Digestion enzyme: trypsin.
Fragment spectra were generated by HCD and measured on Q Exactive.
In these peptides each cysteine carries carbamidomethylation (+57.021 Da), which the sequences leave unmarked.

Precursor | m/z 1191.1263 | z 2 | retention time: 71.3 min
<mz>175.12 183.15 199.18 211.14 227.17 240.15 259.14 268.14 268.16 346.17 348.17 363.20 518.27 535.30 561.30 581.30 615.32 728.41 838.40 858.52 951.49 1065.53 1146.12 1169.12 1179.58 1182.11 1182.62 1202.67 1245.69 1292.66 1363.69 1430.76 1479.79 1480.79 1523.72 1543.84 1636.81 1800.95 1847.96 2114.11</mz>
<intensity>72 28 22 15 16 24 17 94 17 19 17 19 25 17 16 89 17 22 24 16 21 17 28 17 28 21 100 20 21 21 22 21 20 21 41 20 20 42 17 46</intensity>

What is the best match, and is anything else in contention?
[Gln->pyro-Glu]-QRPLGPLLCAINNLGAEAFSTR, probability 99%

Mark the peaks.
175.12 is y1, 363.20 is y3, 581.30 is y5, 838.40 is y8, 951.49 is y9, 1065.53 is y10, 1179.58 is y11, 1292.66 is y12, 1363.69 is y13, 1523.72 is y14, 1636.81 is y15, 2114.11 is y20, 268.14 is b2, 535.30 is b5, 858.52 is b8, 1202.67 is b11, 1430.76 is b13, 1543.84 is b14, 1800.95 is b17, 259.14 is y2-NH3, 346.17 is y3-NH3, 348.17 is b3-NH3, 518.27 is b5-NH3, 615.32 is b6-NH3, 728.41 is b7-NH3, 240.15 is a2, 1182.11 is precursor-H2O++, 1182.62 is precursor-NH3++, 183.15 is int. PL-CO, 199.18 is int. LL-CO, 211.14 is int. PL, 227.17 is int. LL, 268.16 is int. PLG